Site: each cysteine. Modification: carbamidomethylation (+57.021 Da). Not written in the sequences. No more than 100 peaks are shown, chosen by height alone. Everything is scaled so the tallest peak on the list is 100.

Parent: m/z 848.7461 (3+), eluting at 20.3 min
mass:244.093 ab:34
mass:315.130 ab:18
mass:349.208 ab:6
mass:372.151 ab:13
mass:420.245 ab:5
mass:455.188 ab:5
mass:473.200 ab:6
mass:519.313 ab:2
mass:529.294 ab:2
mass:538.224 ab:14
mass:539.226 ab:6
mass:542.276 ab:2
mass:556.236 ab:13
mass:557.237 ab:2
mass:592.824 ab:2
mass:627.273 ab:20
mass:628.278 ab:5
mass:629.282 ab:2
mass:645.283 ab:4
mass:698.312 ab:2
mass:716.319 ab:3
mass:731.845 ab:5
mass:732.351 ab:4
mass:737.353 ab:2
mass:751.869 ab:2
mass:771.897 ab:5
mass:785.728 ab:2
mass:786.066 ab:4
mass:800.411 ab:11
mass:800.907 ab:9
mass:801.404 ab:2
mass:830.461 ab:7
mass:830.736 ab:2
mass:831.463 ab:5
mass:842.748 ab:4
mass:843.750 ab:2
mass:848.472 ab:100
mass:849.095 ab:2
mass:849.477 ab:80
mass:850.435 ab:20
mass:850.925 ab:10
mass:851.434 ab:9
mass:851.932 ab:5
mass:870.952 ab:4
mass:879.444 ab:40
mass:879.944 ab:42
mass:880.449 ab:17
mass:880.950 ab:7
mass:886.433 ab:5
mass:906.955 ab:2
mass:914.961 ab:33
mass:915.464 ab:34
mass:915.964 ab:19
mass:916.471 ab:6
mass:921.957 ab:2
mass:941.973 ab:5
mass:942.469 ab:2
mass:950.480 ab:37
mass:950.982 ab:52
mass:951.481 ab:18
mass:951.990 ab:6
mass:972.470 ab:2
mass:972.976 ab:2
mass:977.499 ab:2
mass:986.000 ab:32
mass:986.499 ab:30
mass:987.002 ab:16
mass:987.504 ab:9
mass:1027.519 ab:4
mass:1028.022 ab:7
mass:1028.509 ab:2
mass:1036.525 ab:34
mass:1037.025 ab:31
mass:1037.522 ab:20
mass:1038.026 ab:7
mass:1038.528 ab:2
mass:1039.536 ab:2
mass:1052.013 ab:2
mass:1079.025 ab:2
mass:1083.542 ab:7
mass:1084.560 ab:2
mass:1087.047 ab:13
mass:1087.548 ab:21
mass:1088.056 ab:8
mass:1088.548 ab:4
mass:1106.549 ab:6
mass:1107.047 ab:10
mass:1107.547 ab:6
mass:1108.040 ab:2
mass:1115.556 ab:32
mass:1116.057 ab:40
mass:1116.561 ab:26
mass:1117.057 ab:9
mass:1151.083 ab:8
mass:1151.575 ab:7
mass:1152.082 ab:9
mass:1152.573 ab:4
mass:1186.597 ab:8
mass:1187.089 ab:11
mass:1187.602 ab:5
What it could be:
#1 (carb)-EAAGTTAAAGTGGATEQPPRHREHK - 99%
Calculated monoisotopic mass: 2543.2225 Da
Precursor error: -2.4 ppm
Bond coverage: 13 of 24
Observed mass: 2543.216 Da
Order taken from the database: G13-E16, Q17-K25
Assigned peaks:
m/z 244.093: b(2)+
m/z 315.130: b(3)+
m/z 372.151: b(4)+
m/z 455.188: b(5)-H2O+
m/z 473.200: b(5)+
m/z 556.236: b(6)-H2O+
m/z 557.237: b(6)-H2O+ M+1
m/z 592.824: y(9)++
m/z 627.273: b(7)-H2O+
m/z 628.278: b(7)-H2O+ M+1
m/z 629.282: b(7)-H2O+ M+2
m/z 645.283: b(7)+
m/z 698.312: b(8)-H2O+
m/z 716.319: b(8)+
m/z 771.897: y(13)++
m/z 800.411: y(14)++
m/z 800.907: y(14)++ M+1
m/z 801.404: y(14)++ M+2
m/z 842.748: p-H2O+++
m/z 850.925: y(15)++
m/z 851.434: y(15)++ M+1
m/z 851.932: y(15)++ M+2
m/z 879.444: y(16)++
m/z 879.944: y(16)++ M+1
m/z 880.449: y(16)++ M+2
m/z 880.950: y(16)++ M+3
m/z 914.961: y(17)++
m/z 915.464: y(17)++ M+1
m/z 915.964: y(17)++ M+2
m/z 916.471: y(17)++ M+3
m/z 941.973: y(18)-NH3++
m/z 942.469: y(18)-NH3++ M+1
m/z 950.480: y(18)++
m/z 950.982: y(18)++ M+1
m/z 951.481: y(18)++ M+2
m/z 951.990: y(18)++ M+3
m/z 986.000: y(19)++
m/z 986.499: y(19)++ M+1
m/z 987.002: y(19)++ M+2
m/z 987.504: y(19)++ M+3
m/z 1027.519: y(20)-H2O++
m/z 1028.022: y(20)-H2O++ M+1
m/z 1036.525: y(20)++
m/z 1037.025: y(20)++ M+1
m/z 1037.522: y(20)++ M+2
m/z 1038.026: y(20)++ M+3
m/z 1087.047: y(21)++
m/z 1087.548: y(21)++ M+1
m/z 1088.056: y(21)++ M+2
m/z 1088.548: y(21)++ M+3
m/z 1106.549: y(22)-H2O++
m/z 1107.047: y(22)-NH3++
m/z 1107.547: y(22)-NH3++ M+1
m/z 1108.040: y(22)-NH3++ M+2
m/z 1115.556: y(22)++
m/z 1116.057: y(22)++ M+1
m/z 1116.561: y(22)++ M+2
m/z 1117.057: y(22)++ M+3
m/z 1151.083: y(23)++
m/z 1151.575: y(23)++ M+1
m/z 1152.082: y(23)++ M+2
m/z 1152.573: y(23)++ M+3
m/z 1186.597: y(24)++
m/z 1187.089: y(24)++ M+1

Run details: The sample comes from Homo sapiens. Experimental condition: strain: U2OS; treatment: hydroxyurea; time: 2 h; extract: His10-SUMO-2 conjugate purification (denaturing). The protease here was trypsin. Fragmentation = HCD.